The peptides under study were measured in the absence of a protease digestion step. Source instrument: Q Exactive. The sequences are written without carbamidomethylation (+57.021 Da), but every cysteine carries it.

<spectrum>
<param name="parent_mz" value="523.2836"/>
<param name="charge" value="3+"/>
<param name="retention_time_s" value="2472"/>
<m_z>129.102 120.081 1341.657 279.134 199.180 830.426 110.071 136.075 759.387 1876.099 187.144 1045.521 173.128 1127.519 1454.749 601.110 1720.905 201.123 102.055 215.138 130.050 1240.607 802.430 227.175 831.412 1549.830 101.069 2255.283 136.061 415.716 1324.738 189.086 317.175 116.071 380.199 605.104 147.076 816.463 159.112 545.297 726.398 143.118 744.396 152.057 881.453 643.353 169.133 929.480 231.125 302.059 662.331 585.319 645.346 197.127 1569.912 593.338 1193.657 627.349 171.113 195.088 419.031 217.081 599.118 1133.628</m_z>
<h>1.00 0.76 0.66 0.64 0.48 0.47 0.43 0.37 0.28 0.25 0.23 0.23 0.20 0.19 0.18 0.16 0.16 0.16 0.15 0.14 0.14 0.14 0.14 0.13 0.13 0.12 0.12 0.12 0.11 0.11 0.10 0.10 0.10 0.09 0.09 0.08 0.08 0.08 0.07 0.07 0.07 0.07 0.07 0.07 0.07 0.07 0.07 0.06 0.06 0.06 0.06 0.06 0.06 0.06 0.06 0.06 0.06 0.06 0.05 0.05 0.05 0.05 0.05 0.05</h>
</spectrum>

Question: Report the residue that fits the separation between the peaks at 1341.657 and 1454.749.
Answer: Between the peaks lies a gap of 113.092, matching leucine or isoleucine (L/I), for which the residue mass is 113.084.

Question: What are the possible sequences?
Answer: LLTIMDHTVKHPY, probability 0.99

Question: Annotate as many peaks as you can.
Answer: 279.134 y2, 643.353 y5, 744.396 y6, 881.453 y7, 1127.519 y9, 1240.607 y10, 1341.657 y11, 1454.749 y12, 227.175 b2, 645.346 b11++, 726.398 y6-H2O, 662.331 y11-H2O++, 199.180 a2, 110.071 imm. H, 136.075 imm. Y

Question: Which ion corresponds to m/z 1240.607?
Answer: The ion at m/z 1240.607 is y10, corresponding to the last 10 residues (IMDHTVKHPY), charge 1+.

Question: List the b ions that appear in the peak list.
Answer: b2 and b11.

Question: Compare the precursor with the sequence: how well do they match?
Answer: We calculate m/z 523.2816, so the error is +3.9 ppm.